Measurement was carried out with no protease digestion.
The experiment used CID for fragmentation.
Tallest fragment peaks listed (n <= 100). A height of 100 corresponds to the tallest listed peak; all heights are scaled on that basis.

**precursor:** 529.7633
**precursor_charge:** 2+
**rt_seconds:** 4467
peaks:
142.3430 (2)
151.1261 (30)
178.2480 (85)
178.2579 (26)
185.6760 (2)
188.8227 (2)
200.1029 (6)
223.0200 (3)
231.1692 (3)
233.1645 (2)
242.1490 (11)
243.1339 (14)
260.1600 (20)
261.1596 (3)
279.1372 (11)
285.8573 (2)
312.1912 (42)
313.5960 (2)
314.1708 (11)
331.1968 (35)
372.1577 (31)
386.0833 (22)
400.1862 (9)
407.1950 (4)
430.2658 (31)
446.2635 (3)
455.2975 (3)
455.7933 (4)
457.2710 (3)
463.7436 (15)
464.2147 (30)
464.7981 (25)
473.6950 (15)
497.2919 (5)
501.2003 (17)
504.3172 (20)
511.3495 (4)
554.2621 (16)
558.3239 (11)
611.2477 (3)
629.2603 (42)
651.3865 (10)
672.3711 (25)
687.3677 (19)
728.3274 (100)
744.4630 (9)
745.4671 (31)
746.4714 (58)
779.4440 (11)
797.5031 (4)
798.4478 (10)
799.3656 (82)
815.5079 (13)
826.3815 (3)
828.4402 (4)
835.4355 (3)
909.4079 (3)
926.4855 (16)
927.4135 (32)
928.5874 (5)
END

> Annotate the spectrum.
200.1029 → internal-AQ
242.1490 → y2-H2O
243.1339 → y2-NH3
260.1600 → y2
314.1708 → y3-NH3
331.1968 → y3
372.1577 → b3
430.2658 → y4
501.2003 → b4
558.3239 → y5
611.2477 → b5-H2O
629.2603 → b5
687.3677 → y6
728.3274 → b6
799.3656 → b7
909.4079 → b8-H2O

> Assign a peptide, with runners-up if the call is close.
[Gln->pyro-Glu]-QLM[Oxidation]EQVAQL
Assignment confidence: confident
Alternatives: none

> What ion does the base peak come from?
m/z 728.3274 is b6: the first 6 residues (QLMEQV), charge 1+.